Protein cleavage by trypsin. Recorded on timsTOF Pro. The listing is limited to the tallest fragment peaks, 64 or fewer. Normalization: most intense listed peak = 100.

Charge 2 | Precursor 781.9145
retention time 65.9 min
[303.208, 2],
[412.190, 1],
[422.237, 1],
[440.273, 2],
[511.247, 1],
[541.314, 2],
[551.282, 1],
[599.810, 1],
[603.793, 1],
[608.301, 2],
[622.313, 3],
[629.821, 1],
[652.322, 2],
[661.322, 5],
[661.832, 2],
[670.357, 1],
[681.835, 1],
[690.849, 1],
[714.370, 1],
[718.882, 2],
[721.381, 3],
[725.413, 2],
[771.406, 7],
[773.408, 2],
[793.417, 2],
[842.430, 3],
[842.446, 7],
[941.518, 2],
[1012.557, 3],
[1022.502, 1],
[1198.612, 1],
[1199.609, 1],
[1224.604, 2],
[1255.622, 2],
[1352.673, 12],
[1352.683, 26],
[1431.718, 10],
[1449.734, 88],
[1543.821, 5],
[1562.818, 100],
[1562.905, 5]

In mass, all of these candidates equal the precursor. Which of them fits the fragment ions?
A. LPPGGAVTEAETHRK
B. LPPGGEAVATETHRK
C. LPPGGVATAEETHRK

The answer is B, LPPGGEAVATETHRK. b and y ions matched to peaks: 11 for A, 18 for B and 11 for C.

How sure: 0.99
Identified fragments: 303.21 y2 +RK, 440.27 y3 +H, 541.31 y4 +T, 670.36 y5 +E, 771.41 y6 +T, 842.45 y7 +A, 941.52 y8 +V, 1012.56 y9 +A, 1198.61 y11 +GE, 599.81 y11²⁺, 1255.62 y12 +G, 1352.68 y13 +P, 1449.73 y14 +P, 422.24 b5, 551.28 b6 +E, 622.31 b7 +A, 721.38 b8 +V, 1022.50 b11 +ATE, 1431.72 y14-H2O, 773.41 precursor-NH3²⁺, 1562.82 precursor, 511.25 int(PGGEAV), 1199.61 y11 isotope